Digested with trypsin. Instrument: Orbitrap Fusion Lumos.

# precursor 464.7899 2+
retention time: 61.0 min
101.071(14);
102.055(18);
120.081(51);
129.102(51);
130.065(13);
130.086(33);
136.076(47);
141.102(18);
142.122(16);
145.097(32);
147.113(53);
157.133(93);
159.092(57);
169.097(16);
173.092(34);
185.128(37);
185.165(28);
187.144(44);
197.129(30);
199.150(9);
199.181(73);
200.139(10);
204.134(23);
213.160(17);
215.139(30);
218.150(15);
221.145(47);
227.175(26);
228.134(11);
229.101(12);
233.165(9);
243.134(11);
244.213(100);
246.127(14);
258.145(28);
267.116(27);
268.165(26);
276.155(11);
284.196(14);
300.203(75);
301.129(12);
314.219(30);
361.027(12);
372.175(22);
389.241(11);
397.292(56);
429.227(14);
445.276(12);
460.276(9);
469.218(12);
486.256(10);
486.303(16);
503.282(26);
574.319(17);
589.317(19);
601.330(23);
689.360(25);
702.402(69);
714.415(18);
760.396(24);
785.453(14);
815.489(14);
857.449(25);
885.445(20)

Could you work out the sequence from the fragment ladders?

The precursor appears at m/z 464.7899 with charge 2+; its neutral mass is 927.565 Da.

Reading from the C-terminal end, the y series starts at water plus a proton (19.018):
y1 147.113: +128.095 = K
y2 218.150: +71.037 = A
y4 460.276: +242.126 = a gap (could be E + L/I, or K + N, in either order)
y5 589.317: +129.041 = E
y6 702.402: +113.085 = L/I
y7 815.489: +113.087 = L/I
From the last y ion to the whole peptide (MH+): 113.08 = L/I

From these steps alone: LLLE<242.126>AK. L is written for L/I.

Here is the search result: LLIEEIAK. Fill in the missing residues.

EI accounts for the 242.126 gap (calc. 242.127).
The peptide's calculated mass is 927.564 Da.

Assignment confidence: 0.99
Explained peaks: 102.055 imm E; 129.102 y1-H2O; 130.086 y1-NH3; 147.113 y1; 199.181 a2; 200.139 y2-H2O; 218.150 y2; 227.175 b2; 460.276 y4; 589.317 y5; 702.402 y6; 815.489 y7